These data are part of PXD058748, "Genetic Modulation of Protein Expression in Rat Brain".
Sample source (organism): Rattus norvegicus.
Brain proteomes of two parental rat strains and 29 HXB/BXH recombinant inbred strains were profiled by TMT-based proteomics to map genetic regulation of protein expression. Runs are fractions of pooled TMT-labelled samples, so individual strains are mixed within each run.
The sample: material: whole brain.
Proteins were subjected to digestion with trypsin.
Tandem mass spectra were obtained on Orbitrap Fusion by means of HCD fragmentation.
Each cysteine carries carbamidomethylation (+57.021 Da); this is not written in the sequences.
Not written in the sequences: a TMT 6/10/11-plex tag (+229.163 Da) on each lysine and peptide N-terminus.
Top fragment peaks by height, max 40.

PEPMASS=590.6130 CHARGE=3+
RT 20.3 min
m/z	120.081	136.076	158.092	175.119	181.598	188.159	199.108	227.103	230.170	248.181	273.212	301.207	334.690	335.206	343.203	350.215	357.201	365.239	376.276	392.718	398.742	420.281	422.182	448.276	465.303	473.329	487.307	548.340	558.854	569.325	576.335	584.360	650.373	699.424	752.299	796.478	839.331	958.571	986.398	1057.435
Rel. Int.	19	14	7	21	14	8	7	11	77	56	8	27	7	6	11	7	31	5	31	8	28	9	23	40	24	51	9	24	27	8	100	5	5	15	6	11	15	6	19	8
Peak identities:
576.335 b3+
230.170 whole tag
448.276 b2+
357.201 b4++
301.207 b1+
548.340 a3+
422.182 y3+
175.119 y1+
986.398 y8+
120.081 immonium F
839.331 y7+
420.281 a2+
392.718 b5++
1057.435 y9+
273.212 a1+
158.092 y1-NH3+
752.299 y6+
Possible identities:
  AFQHAFSTNDCSR: confident
PTMs: only the fixed ones
Calculated monoisotopic mass: 1768.8154 Da
Error: +1.0 ppm
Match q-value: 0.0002
Residues the ladder does not order: T8-D10, C11-S12